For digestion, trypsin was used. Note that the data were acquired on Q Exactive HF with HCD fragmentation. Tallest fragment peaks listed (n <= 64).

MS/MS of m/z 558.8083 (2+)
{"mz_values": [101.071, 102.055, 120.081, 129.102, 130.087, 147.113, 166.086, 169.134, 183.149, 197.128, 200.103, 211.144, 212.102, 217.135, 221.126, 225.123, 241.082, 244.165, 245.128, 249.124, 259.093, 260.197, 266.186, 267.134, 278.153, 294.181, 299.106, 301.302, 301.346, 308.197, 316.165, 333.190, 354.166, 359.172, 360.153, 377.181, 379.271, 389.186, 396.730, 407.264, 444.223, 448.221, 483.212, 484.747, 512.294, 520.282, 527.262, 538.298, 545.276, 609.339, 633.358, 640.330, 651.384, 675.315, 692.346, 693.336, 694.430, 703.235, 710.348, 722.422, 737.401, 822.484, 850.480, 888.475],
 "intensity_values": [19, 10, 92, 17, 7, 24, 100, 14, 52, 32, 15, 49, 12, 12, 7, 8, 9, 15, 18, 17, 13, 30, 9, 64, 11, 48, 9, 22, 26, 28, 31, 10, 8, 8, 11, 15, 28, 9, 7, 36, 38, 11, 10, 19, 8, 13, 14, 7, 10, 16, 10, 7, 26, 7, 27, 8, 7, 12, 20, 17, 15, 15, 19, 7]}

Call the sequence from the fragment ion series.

Converting the precursor at m/z 558.8083 (2+) to neutral mass gives 1115.602 Da.

The y ladder begins at 19.018 (water plus a proton) and is read from the C-terminus:
y1 166.086: +147.068 = F
y2 267.134: +101.048 = T
y? 710.348: +443.214 = an unresolved gap
Subtract the last y ion from the whole peptide (MH+): 406.26 = an unresolved gap

b ions, from the N-terminus, starting at a proton (1.007):
b2 211.144: +210.137 = a gap that fits L/I + P (order open)
b3 308.197: +97.053 = P
b4 407.264: +99.067 = V
b6 651.384: +244.120 = a gap that fits F + P, or L/I + M (order open)
b7 722.422: +71.038 = A
b8 850.480: +128.058 = Q
Beyond the last b ion, up to the whole peptide (MH+, less water): 248.12 = a gap that fits F + T (order open)

What the steps support is <gap 210.137>PV<gap 244.120>AQTF; they leave the rest open.

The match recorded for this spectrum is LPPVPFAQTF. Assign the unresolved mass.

- LP: calculated 210.137, observed 210.137
- PF: calculated 244.121, observed 244.120
Whole peptide: calculated 1115.602 Da, measured 1115.602.

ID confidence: 99%
Matched peaks: y1+ (166.086) | y2+ (267.134) | y6+ (710.348) | b2+ (211.144) | b3+ (308.197) | b4+ (407.264) | b6+ (651.384) | b7+ (722.422) | b8+ (850.480) | y2-H2O+ (249.124) | y3-H2O+ (377.181) | y4-H2O+ (448.221) | a2+ (183.149) | a4+ (379.271) | a7+ (694.430) | a8+ (822.484) | int PV-CO (169.134) | int PV (197.128) | int AQ (200.103) | int PF-CO (217.135) | int PF (245.128) | int PPV (294.181) | int PFA (316.165) | int PFAQ (444.223) | int PPVPF (538.298) | int PPVPFA (609.339) | imm. Q (101.071) | imm. F (120.081)